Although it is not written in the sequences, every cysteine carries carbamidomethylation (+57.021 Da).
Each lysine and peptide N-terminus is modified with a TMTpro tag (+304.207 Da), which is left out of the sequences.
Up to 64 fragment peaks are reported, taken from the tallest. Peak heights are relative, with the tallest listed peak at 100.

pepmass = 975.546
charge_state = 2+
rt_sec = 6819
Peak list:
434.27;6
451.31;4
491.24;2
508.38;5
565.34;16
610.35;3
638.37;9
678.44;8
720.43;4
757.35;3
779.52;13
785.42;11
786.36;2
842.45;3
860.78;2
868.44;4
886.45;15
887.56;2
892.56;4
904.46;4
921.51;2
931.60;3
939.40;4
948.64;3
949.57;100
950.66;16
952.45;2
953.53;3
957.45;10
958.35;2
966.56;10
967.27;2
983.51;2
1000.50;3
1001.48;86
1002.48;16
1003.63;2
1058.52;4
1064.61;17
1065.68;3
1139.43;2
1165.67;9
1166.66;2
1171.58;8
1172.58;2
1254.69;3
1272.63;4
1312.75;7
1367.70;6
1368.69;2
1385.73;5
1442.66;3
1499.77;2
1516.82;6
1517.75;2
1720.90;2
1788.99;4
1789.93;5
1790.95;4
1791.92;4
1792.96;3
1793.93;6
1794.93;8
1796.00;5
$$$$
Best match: EGFFTN[+0.9840]GLTLGGK
ID confidence: 99%
Not ruled out: n/a
Chemical formula: C77[13C]14H142N16[15N]4O26
Backbone bonds with an ion: 12 of 12
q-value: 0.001
Source protein: Profilin-2 (Pfn2, Q9EPC6)
Protein positions: 57-69
Measured neutral mass: 1949.077 Da
Ion assignments: 451.31 (y1); 491.24 (b2); 508.38 (y2); 565.34 (y3); 610.35 (a3); 638.37 (b3); 678.44 (y4); 757.35 (a4); 779.52 (y5); 785.42 (b4); 786.36 (b4 iso1); 868.44 (b5-H2O); 886.45 (b5); 887.56 (b5 iso1); 892.56 (y6); 931.60 (y7-H2O); 949.57 (y7); 950.66 (y7 iso1); 966.56 (precursor-H2O(2+)); 983.51 (b6-H2O); 1001.48 (b6); 1002.48 (b6 iso1); 1058.52 (b7); 1064.61 (y8); 1065.68 (y8 iso1); 1165.67 (y9); 1166.66 (y9 iso1); 1171.58 (b8); 1172.58 (b8 iso1); 1254.69 (b9-H2O); 1272.63 (b9); 1312.75 (y10); 1367.70 (b10-H2O); 1385.73 (b10); 1442.66 (b11); 1516.82 (y12); 1517.75 (y12 iso1)

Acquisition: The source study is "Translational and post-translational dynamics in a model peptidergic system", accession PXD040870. The sample under study is from Rattus norvegicus. Recorded for this sample: strain: Sprague Dawley; material: supraoptic nucleus (neuronal cell bodies); group: treatments mixed within TMT plex: control and 48 h water deprivation; fraction: 13. The digest was prepared with trypsin. Mass spectrometer: Orbitrap Fusion Lumos. Fragmentation method: CID. Fragment m/z values are accurate only to about 0.5.